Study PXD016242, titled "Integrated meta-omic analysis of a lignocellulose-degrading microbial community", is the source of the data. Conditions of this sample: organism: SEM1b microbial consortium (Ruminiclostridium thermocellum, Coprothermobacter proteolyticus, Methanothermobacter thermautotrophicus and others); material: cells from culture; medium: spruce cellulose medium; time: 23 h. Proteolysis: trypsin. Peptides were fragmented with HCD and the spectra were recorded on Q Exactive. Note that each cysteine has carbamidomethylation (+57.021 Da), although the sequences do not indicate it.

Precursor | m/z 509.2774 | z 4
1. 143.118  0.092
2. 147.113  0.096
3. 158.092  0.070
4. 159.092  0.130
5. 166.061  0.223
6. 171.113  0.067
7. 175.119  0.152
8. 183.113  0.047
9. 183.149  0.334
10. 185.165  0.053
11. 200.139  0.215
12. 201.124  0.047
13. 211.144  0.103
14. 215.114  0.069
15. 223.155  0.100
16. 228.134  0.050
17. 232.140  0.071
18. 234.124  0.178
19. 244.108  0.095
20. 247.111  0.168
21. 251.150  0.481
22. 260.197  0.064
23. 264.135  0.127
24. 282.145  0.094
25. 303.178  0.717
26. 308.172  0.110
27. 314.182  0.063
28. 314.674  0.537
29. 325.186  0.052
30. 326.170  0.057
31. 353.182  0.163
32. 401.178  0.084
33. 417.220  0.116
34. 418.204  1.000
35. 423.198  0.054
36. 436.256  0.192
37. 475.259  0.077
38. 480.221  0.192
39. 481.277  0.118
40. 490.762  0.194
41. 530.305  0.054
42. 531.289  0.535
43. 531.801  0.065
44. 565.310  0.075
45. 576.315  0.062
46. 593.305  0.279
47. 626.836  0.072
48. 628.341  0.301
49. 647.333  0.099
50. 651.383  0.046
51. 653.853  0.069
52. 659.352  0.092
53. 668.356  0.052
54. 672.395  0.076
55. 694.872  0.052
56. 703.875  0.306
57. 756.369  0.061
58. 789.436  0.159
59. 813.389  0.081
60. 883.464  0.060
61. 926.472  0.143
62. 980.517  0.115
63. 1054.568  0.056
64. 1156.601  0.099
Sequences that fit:
1. IHGN[+0.9840]GLYGLKPPSAPLN[+0.9840]AGR, 98%
Molecular formula: C91H144N26O27 | Calculated mass: 2033.0694 Da | Mass error: +5.4 ppm | Matched intensity: 72% | Protein: 3-phosphoshikimate 1-carboxyvinyltransferase (aroA, A3DGD9) | Taxon: Acetivibrio thermocellus | Neutral mass: 2033.080 Da | Stretches of unproven order: I1-H2, P12-S13
Labelled peaks:
- int. GL-CO, 143.12
- y1-NH3, 158.09
- int. GL, 171.11
- y1, 175.12
- int. PL-CO, 183.15
- int. PL, 211.14
- y2-NH3, 215.11
- a2, 223.16
- y2, 232.14
- b2, 251.15
- int. PPS-H2O, 264.14
- int. PPS, 282.15
- y3, 303.18
- b3, 308.17
- y6^2+, 314.67
- int. PLN[+0.9840], 326.17
- int. PPSA, 353.18
- y4-NH3, 401.18
- y4, 418.20
- b4, 423.20
- b5, 480.22
- y10^2+, 490.76
- y5, 531.29
- a6, 565.31
- b11^2+, 576.32
- b6, 593.31
- y6, 628.34
- b13-H2O^2+, 659.35
- b13^2+, 668.36
- b14-H2O^2+, 694.87
- b14^2+, 703.88
- b7, 756.37
- b8, 813.39
- y9, 883.46
- b9, 926.47
- y10, 980.52
- b10, 1054.57